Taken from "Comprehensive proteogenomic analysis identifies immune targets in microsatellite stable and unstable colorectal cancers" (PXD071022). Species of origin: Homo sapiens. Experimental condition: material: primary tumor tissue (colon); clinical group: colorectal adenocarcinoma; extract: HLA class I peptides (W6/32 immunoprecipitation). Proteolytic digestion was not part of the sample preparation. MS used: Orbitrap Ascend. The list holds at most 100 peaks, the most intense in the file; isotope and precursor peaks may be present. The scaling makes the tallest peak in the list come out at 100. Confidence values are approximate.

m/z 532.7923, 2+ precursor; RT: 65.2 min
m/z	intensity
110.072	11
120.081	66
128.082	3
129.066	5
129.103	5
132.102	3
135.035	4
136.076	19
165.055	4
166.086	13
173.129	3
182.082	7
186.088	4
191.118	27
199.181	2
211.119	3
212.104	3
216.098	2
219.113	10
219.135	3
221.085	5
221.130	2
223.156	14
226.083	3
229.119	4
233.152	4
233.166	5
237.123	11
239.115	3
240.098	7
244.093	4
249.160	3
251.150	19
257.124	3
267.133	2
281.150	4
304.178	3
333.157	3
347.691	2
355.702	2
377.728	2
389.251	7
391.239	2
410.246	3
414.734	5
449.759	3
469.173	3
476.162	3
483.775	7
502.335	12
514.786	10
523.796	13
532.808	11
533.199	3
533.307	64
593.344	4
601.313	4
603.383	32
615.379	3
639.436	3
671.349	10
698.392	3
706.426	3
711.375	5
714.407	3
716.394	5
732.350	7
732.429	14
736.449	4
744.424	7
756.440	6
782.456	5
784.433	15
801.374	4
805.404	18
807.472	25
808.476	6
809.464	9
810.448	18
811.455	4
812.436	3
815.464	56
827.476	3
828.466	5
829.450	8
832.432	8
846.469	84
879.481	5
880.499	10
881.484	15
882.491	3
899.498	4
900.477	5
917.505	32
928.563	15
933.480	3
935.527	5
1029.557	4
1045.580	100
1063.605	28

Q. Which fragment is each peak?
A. imm(F) 120.081; y(1) 132.102; a(2) 191.118; b(2) 219.113; y(2) 233.152; b(3) 333.157; y(3) 389.251; y(7)-18(2+) 414.734; y(4) 502.335; y(5) 603.383; y(6) 732.429; y(7)-18 828.466; y(7)-17 829.450; b(7) 832.432; y(7) 846.469; y(8)-18 899.498; y(8)-17 900.477; y(8) 917.505; b(8) 933.480

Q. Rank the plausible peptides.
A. FANETLRTL
ID confidence: secure, 99%

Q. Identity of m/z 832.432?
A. m/z 832.432 is labelled b(7), which refers to the first 7 residues (FANETLR), charge 1+.

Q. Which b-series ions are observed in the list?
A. b2, b3, b7 and b8.

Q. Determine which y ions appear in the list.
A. y1, y2, y3, y4, y5, y6, y7 and y8.

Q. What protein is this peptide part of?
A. Phospholipid-transporting ATPase IC (ATP8B1, O43520), residues 646 to 654.